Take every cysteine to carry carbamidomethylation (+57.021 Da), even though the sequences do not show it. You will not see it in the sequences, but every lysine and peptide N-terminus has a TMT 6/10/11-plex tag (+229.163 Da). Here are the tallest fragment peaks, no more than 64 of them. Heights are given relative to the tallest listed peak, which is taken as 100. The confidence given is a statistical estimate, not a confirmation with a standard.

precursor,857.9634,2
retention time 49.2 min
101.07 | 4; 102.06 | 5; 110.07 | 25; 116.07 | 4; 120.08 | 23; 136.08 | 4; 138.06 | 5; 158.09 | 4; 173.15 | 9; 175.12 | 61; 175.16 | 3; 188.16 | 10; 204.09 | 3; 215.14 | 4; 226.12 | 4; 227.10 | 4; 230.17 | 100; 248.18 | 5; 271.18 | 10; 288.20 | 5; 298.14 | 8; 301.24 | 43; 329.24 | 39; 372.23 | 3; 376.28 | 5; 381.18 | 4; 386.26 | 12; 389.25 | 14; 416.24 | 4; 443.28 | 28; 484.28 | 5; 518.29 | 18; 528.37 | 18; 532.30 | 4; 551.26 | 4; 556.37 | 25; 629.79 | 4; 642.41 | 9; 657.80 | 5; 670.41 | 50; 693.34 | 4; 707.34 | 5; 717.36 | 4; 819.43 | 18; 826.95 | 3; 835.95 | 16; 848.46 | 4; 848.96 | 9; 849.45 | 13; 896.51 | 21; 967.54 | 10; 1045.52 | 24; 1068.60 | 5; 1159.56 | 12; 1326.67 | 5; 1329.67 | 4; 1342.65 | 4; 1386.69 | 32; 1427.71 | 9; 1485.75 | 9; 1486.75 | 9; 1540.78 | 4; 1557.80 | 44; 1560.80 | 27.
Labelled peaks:
* 102.06 = imm E
* 158.09 = y1-NH3
* 175.12 = y1
* 215.14 = internal TI
* 227.10 = internal PE
* 230.17 = whole tag
* 271.18 = y2-NH3
* 288.20 = y2
* 298.14 = internal PEA
* 301.24 = a1
* 329.24 = b1
* 372.23 = y3-NH3
* 386.26 = b2
* 389.25 = y3
* 443.28 = b3
* 518.29 = y4
* 528.37 = a4
* 556.37 = b4
* 642.41 = a5
* 670.41 = b5
* 819.43 = y7
* 848.96 = p-H2O^2+
* 849.45 = p-NH3^2+
* 896.51 = b7
* 967.54 = b8
* 1045.52 = y9
* 1068.60 = b9
* 1159.56 = y10
* 1326.67 = b11
* 1329.67 = y12
* 1386.69 = y13
Matches:
#1 VGGLNPEATEETIR	very strong
Modifications: only the fixed ones
Monoisotopic mass: 1713.9100 Da
Precursor error: +1.3 ppm
Explained intensity: 69%
Bonds covered: 12 of 13
Protein match: Heterogeneous nuclear ribonucleoprotein A/B (HNRNPAB, I3K6A0)
Observed mass: 1713.912 Da
Specificity: one end was not made by the enzyme
Residues whose order the peaks leave open: P6-E7

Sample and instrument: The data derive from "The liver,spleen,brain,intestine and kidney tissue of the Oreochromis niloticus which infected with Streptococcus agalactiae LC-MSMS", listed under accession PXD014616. Taxonomy: Oreochromis niloticus niloticus. Experimental condition: fraction: 5. Protease for the digest: trypsin. Recorded with HCD fragmentation (instrument: Q Exactive).